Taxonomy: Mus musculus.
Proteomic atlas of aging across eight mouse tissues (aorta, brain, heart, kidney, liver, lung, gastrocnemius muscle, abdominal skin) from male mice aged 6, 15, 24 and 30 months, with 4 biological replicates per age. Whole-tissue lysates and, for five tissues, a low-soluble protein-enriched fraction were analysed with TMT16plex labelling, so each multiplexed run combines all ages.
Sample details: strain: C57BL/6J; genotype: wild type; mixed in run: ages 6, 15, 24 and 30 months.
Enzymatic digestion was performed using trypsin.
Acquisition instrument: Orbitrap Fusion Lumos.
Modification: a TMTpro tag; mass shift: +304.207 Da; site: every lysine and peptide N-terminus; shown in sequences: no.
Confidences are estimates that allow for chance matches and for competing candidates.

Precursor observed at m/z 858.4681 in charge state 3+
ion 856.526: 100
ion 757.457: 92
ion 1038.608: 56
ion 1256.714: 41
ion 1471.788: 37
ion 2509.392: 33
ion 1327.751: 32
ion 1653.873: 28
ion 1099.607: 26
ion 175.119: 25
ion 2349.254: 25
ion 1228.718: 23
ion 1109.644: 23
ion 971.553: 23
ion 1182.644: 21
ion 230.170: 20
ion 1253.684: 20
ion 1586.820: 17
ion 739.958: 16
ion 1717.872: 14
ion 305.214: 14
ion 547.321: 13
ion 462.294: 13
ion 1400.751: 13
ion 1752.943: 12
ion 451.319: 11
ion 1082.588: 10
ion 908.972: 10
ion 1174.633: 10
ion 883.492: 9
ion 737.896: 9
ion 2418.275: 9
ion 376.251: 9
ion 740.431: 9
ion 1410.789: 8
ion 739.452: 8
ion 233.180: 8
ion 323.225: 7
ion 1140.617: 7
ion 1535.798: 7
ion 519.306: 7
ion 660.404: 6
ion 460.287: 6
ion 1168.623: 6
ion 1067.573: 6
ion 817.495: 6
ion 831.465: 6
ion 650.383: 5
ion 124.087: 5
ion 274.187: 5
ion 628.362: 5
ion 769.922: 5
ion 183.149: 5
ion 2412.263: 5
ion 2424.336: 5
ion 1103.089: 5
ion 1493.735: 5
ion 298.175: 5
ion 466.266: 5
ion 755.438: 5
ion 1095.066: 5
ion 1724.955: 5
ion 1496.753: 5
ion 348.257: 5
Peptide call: AKDDAFAM(ox)QDVPLSSVVR
Chance of being right: 99%
PTMs: oxidation on M8
Calculated monoisotopic mass: 2572.3816 Da
Mass error: +0.3 ppm
Matched intensity: 74%
Bonds covered: 15 of 17
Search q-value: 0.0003
Species: Mus musculus
Order taken from the database: K2-D3, S15-V16
Peak labels: 175.119 y_1+ | 274.187 y_2+ | 298.175 int. PLS | 305.214 intact tag | 348.257 a_1+ | 376.251 b_1+ | 460.287 y_4+ | 462.294 b_3++ | 547.321 y_5+ | 660.404 y_6+ | 737.896 b_8++ | 739.452 y_7-H2O+ | 740.431 y_7-NH3+ | 757.457 y_7+ | 856.526 y_8+ | 908.972 b_11++ | 971.553 y_9+ | 1038.608 b_4+ | 1082.588 y_10-NH3+ | 1099.607 y_10+ | 1109.644 b_5+ | 1182.644 y_11-CH4SO+ | 1228.718 a_6+ | 1253.684 y_12-CH4SO+ | 1256.714 b_6+ | 1327.751 b_7+ | 1400.751 y_13-CH4SO+ | 1410.789 b_8-CH4SO+ | 1471.788 y_14-CH4SO+ | 1535.798 y_14+ | 1586.820 y_15-CH4SO+ | 1653.873 b_10-CH4SO+ | 1717.872 b_10+ | 1752.943 b_11-CH4SO+